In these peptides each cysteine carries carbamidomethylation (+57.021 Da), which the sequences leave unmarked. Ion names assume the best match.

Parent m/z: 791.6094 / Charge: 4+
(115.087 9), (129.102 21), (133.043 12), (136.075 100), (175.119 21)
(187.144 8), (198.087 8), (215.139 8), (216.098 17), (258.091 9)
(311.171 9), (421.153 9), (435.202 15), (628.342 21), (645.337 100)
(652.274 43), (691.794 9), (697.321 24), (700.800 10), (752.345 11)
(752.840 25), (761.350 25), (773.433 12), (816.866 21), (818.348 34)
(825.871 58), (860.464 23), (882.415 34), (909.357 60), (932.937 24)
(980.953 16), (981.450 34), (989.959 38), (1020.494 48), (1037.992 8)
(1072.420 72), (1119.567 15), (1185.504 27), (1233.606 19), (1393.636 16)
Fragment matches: C(cam) immonium at 133.04, Y immonium at 136.08, y1 at 175.12, TL-CO internal at 187.14, NT-H2O internal at 198.09, TL internal at 215.14, NT internal at 216.10, PC internal at 258.09, PCY internal at 421.15, y3 at 435.20, y5 at 645.34, b5 at 652.27, b11-H2O(2+) at 691.79, y11(2+) at 697.32, b11(2+) at 700.80, y12-NH3(2+) at 752.84, y12(2+) at 761.35, y6 at 773.43, y13-H2O(2+) at 816.87, y13(2+) at 825.87, y7 at 860.46, y14(2+) at 882.42, b7 at 909.36, y15(2+) at 932.94, y16-H2O(2+) at 980.95, y16-NH3(2+) at 981.45, y16(2+) at 989.96, y8 at 1020.49, y17-NH3(2+) at 1037.99, b8 at 1072.42, y9 at 1119.57, b9 at 1185.50, y10 at 1233.61, y11 at 1393.64
ID: KAYCEPCYINTLEQCNVCSKPIMER 99%
Chemical formula: C132H211N37O43S5
Theoretical neutral mass: 3162.4065 Da
Precursor error: +0.6 ppm
Cleavages seen: 17 of 24
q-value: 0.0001
Protein match: Lipoma-preferred partner (LPP, Q93052)
Residues: 462-486
Organism: Homo sapiens
Neutral mass: 3162.408 Da
Order not fixed by the main ion series: K1-E5, P6-C7, P21-I22, M23-E24

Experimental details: The sample was prepared from Homo sapiens. Experimental condition: material: right atrium biopsy; clinical group: mitral valve regurgitation; fraction: 4. The enzyme used for digestion was trypsin. Measured on Q Exactive (HCD).